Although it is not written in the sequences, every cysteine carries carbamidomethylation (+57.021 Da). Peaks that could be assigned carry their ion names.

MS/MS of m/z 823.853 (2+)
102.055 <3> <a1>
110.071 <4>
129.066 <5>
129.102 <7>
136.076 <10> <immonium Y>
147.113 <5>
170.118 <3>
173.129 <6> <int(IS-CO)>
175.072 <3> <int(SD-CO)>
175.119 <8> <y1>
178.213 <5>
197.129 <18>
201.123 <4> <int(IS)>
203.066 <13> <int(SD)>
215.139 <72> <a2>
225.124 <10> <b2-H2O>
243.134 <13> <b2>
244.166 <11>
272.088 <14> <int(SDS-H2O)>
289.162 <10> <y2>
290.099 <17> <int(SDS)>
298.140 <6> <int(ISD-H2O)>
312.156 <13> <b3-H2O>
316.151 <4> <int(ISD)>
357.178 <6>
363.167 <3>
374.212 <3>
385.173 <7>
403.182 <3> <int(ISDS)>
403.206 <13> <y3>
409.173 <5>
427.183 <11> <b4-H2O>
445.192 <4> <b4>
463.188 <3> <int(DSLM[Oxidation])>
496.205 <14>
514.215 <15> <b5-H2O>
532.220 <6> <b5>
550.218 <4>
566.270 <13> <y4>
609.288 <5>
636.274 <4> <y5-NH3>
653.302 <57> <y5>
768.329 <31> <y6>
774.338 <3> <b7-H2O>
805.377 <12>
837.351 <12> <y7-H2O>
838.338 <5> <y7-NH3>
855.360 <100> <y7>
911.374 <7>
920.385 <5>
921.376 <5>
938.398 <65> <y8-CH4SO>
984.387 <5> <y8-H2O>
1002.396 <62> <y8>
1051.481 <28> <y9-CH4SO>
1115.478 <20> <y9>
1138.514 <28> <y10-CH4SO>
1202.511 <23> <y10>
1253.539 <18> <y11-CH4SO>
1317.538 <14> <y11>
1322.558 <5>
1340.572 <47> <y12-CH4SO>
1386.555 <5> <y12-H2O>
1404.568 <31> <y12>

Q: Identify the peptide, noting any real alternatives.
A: EISDSLM[Oxidation]SDSYNNR 0.99